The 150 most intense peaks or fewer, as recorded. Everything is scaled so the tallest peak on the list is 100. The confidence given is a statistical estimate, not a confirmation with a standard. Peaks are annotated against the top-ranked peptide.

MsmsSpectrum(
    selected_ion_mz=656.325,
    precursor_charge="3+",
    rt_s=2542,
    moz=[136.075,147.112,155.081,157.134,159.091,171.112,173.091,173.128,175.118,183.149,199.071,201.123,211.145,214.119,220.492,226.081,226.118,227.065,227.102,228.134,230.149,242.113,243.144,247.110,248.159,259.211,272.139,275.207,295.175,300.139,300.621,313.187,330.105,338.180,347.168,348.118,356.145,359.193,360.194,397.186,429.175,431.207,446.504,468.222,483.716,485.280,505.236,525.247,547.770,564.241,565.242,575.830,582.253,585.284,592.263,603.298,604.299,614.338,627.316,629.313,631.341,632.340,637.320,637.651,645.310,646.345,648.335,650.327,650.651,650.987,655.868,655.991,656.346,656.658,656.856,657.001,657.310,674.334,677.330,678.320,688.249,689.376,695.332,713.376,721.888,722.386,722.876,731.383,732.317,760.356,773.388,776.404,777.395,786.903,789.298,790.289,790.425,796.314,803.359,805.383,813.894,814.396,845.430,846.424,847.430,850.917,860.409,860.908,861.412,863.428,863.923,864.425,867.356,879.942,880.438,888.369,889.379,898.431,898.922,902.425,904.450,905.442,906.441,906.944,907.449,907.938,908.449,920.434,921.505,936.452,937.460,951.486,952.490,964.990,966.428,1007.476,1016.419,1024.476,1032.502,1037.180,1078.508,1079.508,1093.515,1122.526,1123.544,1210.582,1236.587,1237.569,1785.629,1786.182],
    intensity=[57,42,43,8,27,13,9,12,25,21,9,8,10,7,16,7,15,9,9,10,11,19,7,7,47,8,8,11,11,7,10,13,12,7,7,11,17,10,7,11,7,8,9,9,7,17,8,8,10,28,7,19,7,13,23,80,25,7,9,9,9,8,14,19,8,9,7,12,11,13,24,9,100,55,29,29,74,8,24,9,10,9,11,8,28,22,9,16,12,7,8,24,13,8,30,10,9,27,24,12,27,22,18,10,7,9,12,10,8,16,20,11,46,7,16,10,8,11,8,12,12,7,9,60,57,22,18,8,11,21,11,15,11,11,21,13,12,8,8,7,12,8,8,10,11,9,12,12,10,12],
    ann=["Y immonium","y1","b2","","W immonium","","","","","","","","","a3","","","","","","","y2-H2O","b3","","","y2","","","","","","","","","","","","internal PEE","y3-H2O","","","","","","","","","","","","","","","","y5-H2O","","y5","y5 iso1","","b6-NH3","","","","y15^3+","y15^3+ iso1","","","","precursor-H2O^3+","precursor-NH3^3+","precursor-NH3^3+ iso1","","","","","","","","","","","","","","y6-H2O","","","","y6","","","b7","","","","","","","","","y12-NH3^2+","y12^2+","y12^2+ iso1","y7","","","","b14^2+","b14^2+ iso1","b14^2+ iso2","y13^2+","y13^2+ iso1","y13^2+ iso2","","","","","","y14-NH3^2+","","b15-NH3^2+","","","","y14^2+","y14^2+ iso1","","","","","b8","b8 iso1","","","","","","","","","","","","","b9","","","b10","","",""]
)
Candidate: GPSVFREYWNKPEETK
Confidence: 99%
Could also be: none close
PTMs: none
Matched intensity: 36%
Protein match: Malonate--CoA ligase ACSF3, mitochondrial (ACSF3, Q4G176)
Residues: 429-444
Species: Homo sapiens
Measured neutral mass: 1965.953 Da
Order not shown by the fragments: F5-E7, P12-E14

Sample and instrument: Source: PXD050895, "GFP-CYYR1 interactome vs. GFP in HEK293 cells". The sample under study is from Homo sapiens. Sample details: strain: HEK293; material: cell lysate; extract: GFP-Trap affinity pull-down. Cleavage enzyme: trypsin. Spectra from Q Exactive HF-X, fragmentation method HCD.